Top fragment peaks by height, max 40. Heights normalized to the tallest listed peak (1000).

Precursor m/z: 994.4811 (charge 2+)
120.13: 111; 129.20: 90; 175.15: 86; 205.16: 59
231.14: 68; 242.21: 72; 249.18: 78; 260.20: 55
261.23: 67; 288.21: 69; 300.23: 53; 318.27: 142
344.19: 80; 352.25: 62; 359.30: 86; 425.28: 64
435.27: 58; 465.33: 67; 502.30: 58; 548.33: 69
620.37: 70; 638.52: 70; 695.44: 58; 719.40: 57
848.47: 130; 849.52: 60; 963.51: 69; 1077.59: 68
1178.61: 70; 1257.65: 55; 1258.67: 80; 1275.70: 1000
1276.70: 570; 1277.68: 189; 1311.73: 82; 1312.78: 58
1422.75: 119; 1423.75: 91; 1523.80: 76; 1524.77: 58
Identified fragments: {"y(1) +R": 175.15, "y(2) +L": 288.21, "y(3) +A": 359.30, "y(5) +NF": 620.37, "y(6) +V": 719.40, "y(7) +E": 848.47, "y(8) +D": 963.51, "y(9) +N": 1077.59, "y(10) +T": 1178.61, "y(11) +P": 1275.70, "y(11)²⁺": 638.52, "y(12) +F": 1422.75, "y(13) +T": 1523.80, "b(2) +GF": 205.16, "b(3) +I": 318.27, "b(4) +M(ox)": 465.33, "y(11)-H2O": 1257.65, "y(11)-NH3": 1258.67, "b(3)-H2O": 300.23, "b(5)-H2O": 548.33, "b(6)-H2O": 695.44, "immonium F": 120.13, "y(7) iso1": 849.52, "y(11) iso1": 1276.70, "y(12) iso1": 1423.75, "y(13) iso1": 1524.77}
Candidate: GFIM(ox)TFPTNDEVNFALR (99%)
Mods: oxidation on M4; Mass error: -1.7 ppm; Explained intensity: 76%; Backbone bonds with an ion: 14 of 16; Protein: Tyrosinase (A0A913XBD1); Stretches of unproven order: G1-F2, N13-F14

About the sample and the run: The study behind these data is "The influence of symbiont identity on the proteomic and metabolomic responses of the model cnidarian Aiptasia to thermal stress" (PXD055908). Sampled organism(s): Exaiptasia diaphana. Conditions of this sample: material: host tissue fraction (symbionts removed). The enzyme used for digestion was trypsin. The measurements used Orbitrap Fusion Lumos as the mass spectrometer and HCD for fragmentation. Fragments were measured at unit resolution, so match them within 0.5 m/z.